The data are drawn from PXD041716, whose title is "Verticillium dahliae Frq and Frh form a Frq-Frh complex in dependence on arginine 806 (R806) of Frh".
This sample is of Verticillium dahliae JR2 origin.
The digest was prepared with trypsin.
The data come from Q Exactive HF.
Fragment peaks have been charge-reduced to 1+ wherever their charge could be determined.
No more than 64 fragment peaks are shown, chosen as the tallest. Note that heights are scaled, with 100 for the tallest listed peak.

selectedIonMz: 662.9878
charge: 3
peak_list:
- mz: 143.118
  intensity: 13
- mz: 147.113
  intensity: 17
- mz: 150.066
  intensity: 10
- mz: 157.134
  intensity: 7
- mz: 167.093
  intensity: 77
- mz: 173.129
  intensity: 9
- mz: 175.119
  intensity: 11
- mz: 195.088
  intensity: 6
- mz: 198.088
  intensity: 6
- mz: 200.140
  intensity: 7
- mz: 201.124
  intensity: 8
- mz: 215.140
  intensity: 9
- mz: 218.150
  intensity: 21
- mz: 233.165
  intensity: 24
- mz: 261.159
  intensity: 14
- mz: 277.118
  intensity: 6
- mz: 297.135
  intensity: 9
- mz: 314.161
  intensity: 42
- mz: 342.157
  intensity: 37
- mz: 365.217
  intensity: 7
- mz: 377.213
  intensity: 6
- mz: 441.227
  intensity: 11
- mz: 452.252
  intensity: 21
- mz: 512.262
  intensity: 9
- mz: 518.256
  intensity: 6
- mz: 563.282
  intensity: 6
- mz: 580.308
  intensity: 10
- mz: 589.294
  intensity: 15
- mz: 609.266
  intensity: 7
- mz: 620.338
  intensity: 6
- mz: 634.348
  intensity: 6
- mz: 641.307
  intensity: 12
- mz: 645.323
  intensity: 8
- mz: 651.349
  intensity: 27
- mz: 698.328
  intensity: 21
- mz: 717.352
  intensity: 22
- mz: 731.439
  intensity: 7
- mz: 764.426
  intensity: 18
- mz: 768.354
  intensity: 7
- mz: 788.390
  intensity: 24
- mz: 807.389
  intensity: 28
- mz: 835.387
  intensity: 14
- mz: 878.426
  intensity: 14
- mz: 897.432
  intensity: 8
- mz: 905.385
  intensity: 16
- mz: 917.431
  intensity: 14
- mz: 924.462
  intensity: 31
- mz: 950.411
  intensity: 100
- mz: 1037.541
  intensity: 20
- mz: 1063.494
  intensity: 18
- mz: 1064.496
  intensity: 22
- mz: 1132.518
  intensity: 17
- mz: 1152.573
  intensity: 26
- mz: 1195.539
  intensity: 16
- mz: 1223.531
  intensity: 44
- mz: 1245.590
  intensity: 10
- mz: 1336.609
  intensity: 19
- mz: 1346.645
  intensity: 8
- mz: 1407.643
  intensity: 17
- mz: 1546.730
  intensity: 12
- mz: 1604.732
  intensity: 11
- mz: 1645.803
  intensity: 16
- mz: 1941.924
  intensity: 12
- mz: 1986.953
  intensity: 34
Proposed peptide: [Carbamidomethyl]-HFVAEGHDLC[Carbamidomethyl]LAQSFAK
Est. probability: 0.80
Alternatives: H[Carbamidomethyl]FVAEGHDLC[Carbamidomethyl]LAQSFAK (confidence 0.10)
Measured neutral mass: 1985.942 Da
Peak labels, assuming the first:
- 147.11: y1
- 167.09: a1
- 195.09: b1
- 200.14: y2-H2O
- 201.12: y2-NH3
- 218.15: y2
- 314.16: a2
- 342.16: b2
- 365.22: y3
- 441.23: b3
- 452.25: y4
- 512.26: b4
- 563.28: y5-NH3
- 580.31: y5
- 641.31: b5
- 645.32: y11 2+
- 651.35: y6
- 698.33: b6
- 764.43: y7
- 768.35: b13 2+
- 807.39: a7
- 835.39: b7
- 924.46: y8
- 950.41: b8
- 1037.54: y9
- 1063.49: b9
- 1064.50: b9 13C
- 1152.57: y10
- 1195.54: a10
- 1223.53: b10
- 1336.61: b11
- 1346.65: y12
- 1407.64: b12
- 1546.73: y14
- 1604.73: b14-H2O
- 1645.80: y15
- 1986.95: p